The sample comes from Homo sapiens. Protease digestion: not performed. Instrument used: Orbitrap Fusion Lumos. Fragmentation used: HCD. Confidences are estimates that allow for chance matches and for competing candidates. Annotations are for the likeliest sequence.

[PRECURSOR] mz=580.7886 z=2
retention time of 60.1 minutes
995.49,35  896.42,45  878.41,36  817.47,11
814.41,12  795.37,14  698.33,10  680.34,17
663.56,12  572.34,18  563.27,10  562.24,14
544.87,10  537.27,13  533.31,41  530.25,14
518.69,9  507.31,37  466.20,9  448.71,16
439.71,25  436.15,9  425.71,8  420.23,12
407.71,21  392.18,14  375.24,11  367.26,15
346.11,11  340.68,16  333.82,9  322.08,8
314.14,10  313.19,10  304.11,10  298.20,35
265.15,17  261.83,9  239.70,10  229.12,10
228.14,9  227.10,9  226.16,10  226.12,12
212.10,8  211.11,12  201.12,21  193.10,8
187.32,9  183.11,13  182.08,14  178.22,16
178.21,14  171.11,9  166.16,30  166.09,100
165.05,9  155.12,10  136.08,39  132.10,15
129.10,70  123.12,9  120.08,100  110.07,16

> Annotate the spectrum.
y1 +F = 166.09; y2 +V = 265.15; b3 +KQY = 420.23; b4 +I = 533.31; b5 +M[Oxidation] = 680.34; b5²⁺ = 340.68; b6 +D = 795.37; b7 +T = 896.42; b7²⁺ = 448.71; b8 +V = 995.49; b7-H2O = 878.41; b7-H2O²⁺ = 439.71; int TV-H2O = 183.11; int TV = 201.12; imm(F) = 120.08; imm(Y) = 136.08

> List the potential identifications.
KQYIM[Oxidation]DTVF
Chance of being right: 99%
Also possible: none

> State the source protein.
TLR adapter interacting with SLC15A4 on the lysosome (TASL, Q9HAI6), residues 223 to 231.

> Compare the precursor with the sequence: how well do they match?
The mass error is +3.7 ppm, as the calculated m/z is 580.7864.

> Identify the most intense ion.
Peak at m/z 166.09, assigned y1: the last residue (F), charge 1+.

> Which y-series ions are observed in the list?
y1 and y2.